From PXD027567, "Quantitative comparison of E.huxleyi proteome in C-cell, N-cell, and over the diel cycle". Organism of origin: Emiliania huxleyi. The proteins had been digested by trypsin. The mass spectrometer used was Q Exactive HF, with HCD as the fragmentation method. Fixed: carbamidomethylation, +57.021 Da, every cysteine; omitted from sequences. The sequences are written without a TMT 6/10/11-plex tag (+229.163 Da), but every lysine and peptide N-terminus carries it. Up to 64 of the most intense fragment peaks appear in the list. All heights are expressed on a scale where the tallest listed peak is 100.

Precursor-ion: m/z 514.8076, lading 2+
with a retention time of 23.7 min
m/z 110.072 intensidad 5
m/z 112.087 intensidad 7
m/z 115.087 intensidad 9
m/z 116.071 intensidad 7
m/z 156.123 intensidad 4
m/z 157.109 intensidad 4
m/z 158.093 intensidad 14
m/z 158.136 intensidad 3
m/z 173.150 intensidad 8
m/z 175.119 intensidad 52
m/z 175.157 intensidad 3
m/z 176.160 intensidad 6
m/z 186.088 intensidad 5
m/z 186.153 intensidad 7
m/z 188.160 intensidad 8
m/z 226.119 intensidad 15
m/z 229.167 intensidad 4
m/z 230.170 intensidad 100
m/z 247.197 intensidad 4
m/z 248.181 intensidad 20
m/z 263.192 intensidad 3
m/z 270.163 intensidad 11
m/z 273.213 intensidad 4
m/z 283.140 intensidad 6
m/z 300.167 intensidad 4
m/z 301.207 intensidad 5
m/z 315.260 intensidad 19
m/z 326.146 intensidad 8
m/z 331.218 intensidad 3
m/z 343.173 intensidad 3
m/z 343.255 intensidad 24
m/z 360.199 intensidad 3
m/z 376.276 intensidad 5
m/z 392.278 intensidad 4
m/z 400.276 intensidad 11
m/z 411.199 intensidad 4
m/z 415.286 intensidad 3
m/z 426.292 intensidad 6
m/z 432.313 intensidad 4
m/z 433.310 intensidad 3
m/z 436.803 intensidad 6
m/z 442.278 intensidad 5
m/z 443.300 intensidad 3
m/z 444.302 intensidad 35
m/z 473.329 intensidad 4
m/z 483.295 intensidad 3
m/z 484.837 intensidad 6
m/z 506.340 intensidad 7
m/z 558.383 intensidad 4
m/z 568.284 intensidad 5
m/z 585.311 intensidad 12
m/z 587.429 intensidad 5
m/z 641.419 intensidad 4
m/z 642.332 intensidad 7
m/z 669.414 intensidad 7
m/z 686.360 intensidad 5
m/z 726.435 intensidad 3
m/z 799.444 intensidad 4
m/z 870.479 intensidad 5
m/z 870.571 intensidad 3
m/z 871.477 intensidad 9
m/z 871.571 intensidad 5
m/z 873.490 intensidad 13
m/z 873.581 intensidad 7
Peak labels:
  175.119 y1 +R
  360.199 y3 +GQ
  585.311 y5 +PQ
  686.360 y6 +T
  343.255 b1 +I
  444.302 b2 +T
  669.414 b4 +PQ
  726.435 b5 +G
  157.109 y1-18
  158.093 y1-17
  343.173 y3-17
  568.284 y5-17
  426.292 b2-18
  315.260 a1
  641.419 a4
  283.140 int PQG
  411.199 int PQGQ
  112.087 imm R-17
  230.170 cleaved tag
Putative peptide: ITPQGQR
Reliability: 0.95
Other candidates: nothing close
PTMs: only the fixed ones
Monoisotopic mass: 1027.5977 Da
Precursor error: +2.8 ppm
Backbone bonds with an ion: 5 of 6
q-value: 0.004
Residues the ladder does not order: P3-Q4